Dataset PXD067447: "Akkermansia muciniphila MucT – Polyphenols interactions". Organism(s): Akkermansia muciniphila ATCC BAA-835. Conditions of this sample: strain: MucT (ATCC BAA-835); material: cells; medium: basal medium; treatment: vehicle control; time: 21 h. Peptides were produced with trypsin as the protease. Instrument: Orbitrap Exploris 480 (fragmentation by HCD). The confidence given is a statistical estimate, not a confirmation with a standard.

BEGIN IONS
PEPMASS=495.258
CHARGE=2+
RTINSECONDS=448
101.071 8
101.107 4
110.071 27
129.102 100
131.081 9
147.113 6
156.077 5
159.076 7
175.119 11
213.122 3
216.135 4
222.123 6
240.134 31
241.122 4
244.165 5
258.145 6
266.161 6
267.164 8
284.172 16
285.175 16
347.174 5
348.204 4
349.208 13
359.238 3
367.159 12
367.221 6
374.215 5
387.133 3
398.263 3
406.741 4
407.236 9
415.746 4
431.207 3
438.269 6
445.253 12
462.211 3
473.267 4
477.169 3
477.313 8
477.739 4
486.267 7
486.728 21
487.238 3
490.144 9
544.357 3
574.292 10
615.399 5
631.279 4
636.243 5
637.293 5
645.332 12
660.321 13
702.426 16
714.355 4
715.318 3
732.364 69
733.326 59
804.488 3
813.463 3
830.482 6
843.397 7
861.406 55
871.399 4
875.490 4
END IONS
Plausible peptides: {"KESAEAAGAR": 0.99}
Theoretical neutral mass: 988.4938 Da; Share of listed intensity explained: 32%; Specificity: one end was not made by the enzyme; Order not fixed by the main ion series: A7-A9
Assignments: 175.12 (y1 +R), 374.22 (y4 +AGA), 445.25 (y5 +A), 574.29 (y6 +E), 645.33 (y7 +A), 732.36 (y8 +S), 861.41 (y9 +E), 431.21 (y9(2+)), 258.15 (b2 +KE), 714.36 (y8-H2O), 843.40 (y9-H2O), 240.13 (b2-H2O), 101.11 (a1)